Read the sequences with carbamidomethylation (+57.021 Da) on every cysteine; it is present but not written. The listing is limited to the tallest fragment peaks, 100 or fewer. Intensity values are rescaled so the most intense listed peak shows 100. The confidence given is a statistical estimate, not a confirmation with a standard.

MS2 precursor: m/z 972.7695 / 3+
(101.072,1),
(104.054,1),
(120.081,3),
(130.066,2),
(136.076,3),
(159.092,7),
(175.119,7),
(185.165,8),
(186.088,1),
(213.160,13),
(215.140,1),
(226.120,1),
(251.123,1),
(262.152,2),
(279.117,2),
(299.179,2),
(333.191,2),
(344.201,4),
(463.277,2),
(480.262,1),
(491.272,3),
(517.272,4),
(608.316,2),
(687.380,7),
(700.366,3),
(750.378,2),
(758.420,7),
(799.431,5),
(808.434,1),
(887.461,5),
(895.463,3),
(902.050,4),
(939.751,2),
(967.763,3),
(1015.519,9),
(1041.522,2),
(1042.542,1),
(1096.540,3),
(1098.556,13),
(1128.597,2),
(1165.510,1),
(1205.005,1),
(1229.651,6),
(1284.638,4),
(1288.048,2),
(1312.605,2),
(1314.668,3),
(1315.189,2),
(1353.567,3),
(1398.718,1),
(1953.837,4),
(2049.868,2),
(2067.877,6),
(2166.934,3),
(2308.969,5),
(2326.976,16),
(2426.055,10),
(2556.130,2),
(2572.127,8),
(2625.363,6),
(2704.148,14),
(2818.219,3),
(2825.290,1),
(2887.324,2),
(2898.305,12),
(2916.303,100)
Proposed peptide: VLMFVCVNPASYNASESNSSLQFASR, carrying a calcium ion in place of two protons (+37.947 Da) at an undetermined site (prob. 90%)
Source protein: Kinesin-like protein (Tb10.61.1750, Q388B7); Location: 782-807; Taxon: Trypanosoma brucei; Neutral mass: 2915.287 Da
Fragment annotation:
101.072  imm. Q
104.054  imm. M
120.081  imm. F
136.076  imm. Y
175.119  y1
185.165  a2
213.160  b2
262.152  y2
333.191  y3
344.201  b3
463.277  a4
480.262  y4
491.272  b4
608.316  y5
750.378  b6
808.434  y7
895.463  y8
902.050  y24^3
939.751  y25^3
1096.540  y10
1205.005  y22-NH3^2
1953.837  y18
2049.868  y19-H2O
2067.877  y19
2166.934  y20
2308.969  b21
2326.976  y21
2426.055  y22
2704.148  y24
2916.303  parent

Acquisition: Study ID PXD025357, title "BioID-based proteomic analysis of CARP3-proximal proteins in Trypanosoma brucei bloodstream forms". The sample is from Trypanosoma brucei. Conditions of this sample: material: cells; time: bloodstream form. The enzyme used for digestion was trypsin. Data were collected on Q Exactive. Charge deconvolution was applied to those fragments whose charge was readable.